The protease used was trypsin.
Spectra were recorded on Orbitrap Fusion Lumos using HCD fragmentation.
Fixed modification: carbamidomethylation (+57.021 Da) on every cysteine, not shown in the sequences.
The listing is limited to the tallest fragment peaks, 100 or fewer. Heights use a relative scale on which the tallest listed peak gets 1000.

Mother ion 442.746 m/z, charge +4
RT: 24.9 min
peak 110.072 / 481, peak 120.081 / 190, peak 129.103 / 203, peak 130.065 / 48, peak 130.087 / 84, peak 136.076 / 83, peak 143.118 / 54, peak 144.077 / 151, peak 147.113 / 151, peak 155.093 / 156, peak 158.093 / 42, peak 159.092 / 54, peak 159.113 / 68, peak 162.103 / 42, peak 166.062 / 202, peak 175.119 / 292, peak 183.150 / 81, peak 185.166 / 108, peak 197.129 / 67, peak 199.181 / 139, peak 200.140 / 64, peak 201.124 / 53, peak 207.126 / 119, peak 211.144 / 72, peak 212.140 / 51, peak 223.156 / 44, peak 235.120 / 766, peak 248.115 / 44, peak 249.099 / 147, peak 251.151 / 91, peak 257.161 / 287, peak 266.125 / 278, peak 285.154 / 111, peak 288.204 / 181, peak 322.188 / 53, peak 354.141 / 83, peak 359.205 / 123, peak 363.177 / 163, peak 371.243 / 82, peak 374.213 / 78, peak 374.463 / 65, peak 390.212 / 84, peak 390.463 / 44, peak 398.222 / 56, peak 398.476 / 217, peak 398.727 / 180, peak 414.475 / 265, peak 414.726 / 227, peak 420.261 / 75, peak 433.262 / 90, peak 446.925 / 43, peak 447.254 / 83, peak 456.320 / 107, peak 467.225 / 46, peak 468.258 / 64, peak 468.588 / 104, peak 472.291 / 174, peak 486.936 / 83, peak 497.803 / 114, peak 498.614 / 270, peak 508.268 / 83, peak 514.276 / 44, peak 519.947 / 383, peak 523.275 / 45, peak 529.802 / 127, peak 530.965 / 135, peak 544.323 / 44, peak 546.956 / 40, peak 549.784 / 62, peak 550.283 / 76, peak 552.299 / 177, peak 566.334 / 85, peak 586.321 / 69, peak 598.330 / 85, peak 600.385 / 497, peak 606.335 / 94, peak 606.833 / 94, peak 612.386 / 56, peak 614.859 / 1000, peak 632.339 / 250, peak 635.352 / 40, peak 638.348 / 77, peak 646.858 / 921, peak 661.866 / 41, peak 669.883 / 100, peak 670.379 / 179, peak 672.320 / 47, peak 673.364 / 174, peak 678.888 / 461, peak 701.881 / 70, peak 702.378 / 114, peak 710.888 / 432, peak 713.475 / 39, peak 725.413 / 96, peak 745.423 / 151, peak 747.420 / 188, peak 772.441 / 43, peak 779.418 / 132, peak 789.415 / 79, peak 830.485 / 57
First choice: LPHQPHLRPAWM(+15.99)IR
Match probability: 99%
Not ruled out: none
PTMs: oxidation on M12 | Calculated mass: 1766.9515 Da | Intensity explained: 44% | Cleavages seen: 9 of 13 | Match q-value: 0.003 | Observed mass: 1766.955 Da | Stretches of unproven order: L7-R8, P9-M12
Fragment ions: 110.072 -> imm H; 158.093 -> y1-NH3; 159.092 -> imm W; 175.119 -> y1; 183.150 -> a2; 211.144 -> b2; 288.204 -> y2; 363.177 -> PHQ internal; 371.243 -> y3-CH4SO; 390.212 -> y12++++; 390.463 -> y12++++ M+1; 414.475 -> y13++++; 414.726 -> y13++++ M+1; 497.803 -> y8-CH4SO++; 519.947 -> y12+++; 529.802 -> y8++; 552.299 -> y13+++; 566.334 -> y9-CH4SO++; 598.330 -> y9++; 614.859 -> y10-CH4SO++; 638.348 -> y10-NH3++; 646.858 -> y10++; 678.888 -> y11-CH4SO++; 702.378 -> y11-NH3++; 710.888 -> y11++; 725.413 -> y6-CH4SO; 747.420 -> y12-CH4SO++; 779.418 -> y12++; 789.415 -> y6